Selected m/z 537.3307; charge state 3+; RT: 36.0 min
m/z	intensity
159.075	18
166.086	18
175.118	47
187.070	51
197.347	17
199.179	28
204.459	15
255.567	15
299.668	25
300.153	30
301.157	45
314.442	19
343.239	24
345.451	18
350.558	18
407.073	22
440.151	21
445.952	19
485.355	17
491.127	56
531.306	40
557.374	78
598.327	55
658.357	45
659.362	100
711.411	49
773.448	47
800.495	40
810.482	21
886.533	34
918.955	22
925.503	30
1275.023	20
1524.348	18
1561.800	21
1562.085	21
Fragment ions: 175.118 [y1], 557.374 [y5], 343.239 [y6++], 800.495 [y7], 598.327 [b5], 299.668 [b5++], 711.411 [b6], 810.482 [b7], 925.503 [b8]
Rank 1: RAIQELVDKGLLVR (confidence 0.90)
Modifications: none
Monoisotopic mass: 1608.9675 Da
Precursor error: +1.7 ppm
Intensity explained: 32%
Cleavages seen: 6 of 13
Protein match: GntR-family transcriptional regulator (MSMEI_4541, I7FHZ3)
Protein's organism: Mycolicibacterium smegmatis

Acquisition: Biological source: Mycolicibacterium smegmatis. Cleaved with trypsin. Measured on Orbitrap Fusion Lumos (HCD).